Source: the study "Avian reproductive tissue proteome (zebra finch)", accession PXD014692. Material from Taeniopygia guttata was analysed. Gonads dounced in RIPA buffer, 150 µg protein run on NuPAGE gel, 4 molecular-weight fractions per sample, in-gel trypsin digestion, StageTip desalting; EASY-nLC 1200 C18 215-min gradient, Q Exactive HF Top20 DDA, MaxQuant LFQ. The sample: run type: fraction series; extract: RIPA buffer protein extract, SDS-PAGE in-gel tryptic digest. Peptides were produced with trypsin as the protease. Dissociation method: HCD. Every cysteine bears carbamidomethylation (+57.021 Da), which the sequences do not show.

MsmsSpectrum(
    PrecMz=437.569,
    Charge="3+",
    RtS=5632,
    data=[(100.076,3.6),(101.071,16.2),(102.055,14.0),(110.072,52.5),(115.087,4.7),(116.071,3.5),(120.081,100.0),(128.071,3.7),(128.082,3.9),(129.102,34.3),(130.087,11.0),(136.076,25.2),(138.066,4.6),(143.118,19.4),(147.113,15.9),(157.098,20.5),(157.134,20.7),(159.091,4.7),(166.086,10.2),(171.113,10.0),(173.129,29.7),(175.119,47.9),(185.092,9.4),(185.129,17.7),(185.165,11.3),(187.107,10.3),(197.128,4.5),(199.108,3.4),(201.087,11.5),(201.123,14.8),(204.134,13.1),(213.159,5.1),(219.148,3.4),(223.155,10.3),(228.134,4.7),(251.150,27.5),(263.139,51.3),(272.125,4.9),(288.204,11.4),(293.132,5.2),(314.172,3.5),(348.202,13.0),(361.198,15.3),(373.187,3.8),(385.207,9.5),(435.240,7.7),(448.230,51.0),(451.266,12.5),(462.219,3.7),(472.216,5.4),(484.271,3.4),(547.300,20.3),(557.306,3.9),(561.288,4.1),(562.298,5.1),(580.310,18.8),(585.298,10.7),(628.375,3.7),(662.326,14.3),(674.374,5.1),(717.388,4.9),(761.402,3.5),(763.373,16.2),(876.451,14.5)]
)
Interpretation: SPLHITDVSWR [strong]
PTMs: none
Calculated monoisotopic mass: 1309.6779 Da
Cleavages seen: 8 of 10
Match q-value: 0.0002
Organism: Taeniopygia guttata
Residues the ladder does not order: S1-P2, L3-H4
Annotated peaks:
mz,ion
175.119,y1
361.198,y2
448.230,y3
547.300,y4
662.326,y5
763.373,y6
876.451,y7
185.092,b2
435.240,b4
373.187,y6-H2O++
157.098,a2
348.202,PLH internal
110.072,immonium H
159.091,immonium W